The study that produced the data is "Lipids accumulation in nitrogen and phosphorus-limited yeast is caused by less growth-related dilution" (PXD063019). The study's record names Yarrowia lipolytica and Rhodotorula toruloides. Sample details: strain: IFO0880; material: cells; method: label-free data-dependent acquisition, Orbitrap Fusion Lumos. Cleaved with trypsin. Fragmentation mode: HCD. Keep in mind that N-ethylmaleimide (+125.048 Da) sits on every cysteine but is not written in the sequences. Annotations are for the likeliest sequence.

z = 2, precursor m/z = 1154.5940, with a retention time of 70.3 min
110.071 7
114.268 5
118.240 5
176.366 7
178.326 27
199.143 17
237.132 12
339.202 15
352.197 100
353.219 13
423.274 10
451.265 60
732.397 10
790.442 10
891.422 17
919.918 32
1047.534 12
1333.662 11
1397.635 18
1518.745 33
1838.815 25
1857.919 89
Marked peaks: 110.07 (H immonium), 237.13 (int(HV)), 352.20 (b3), 451.27 (b4), 790.44 (b7), 1047.53 (y19++), 1518.75 (y14), 1857.92 (y17)
Likeliest peptide: TLHVPELPETTNMIGAEQISK
Confidence in the match: probable
Precursor error: -2.0 ppm
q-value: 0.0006
Peptide ends: one end was not made by the enzyme